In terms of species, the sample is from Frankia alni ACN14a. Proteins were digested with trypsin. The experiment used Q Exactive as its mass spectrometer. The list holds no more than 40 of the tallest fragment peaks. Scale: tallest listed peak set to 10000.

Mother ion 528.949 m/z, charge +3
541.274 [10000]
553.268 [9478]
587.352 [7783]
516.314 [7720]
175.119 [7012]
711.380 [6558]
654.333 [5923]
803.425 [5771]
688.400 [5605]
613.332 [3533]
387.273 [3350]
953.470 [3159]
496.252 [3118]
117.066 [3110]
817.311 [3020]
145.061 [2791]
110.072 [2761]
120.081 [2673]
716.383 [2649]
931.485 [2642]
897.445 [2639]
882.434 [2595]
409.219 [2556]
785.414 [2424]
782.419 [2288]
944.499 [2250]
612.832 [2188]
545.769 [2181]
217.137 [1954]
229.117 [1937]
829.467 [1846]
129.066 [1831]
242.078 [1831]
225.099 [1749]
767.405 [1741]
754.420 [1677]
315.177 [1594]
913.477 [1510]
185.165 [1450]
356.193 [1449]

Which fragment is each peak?
175.119 (y1), 387.273 (y3), 516.314 (y4), 587.352 (y5), 688.400 (y6), 803.425 (y7), 931.485 (y9), 315.177 (b3), 541.274 (b5), 711.380 (b7), 356.193 (b7 2+), 782.419 (b8), 897.445 (b9), 785.414 (y7-H2O), 913.477 (y9-H2O), 754.420 (a8), 129.066 (int. GA), 229.117 (int. EV)

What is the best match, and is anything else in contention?
SRAPELGADTAEVLR
Assignment confidence: confident
Other possibilities: nothing close
Likely also present: GSDFSHADLTGSSFR, 3+, precursor 528.57. Ions: 145.061 (b2), 409.219 (y3), 496.252 (y4), 767.405 (y7), 817.311 (b8), 882.434 (y8), 953.470 (y9)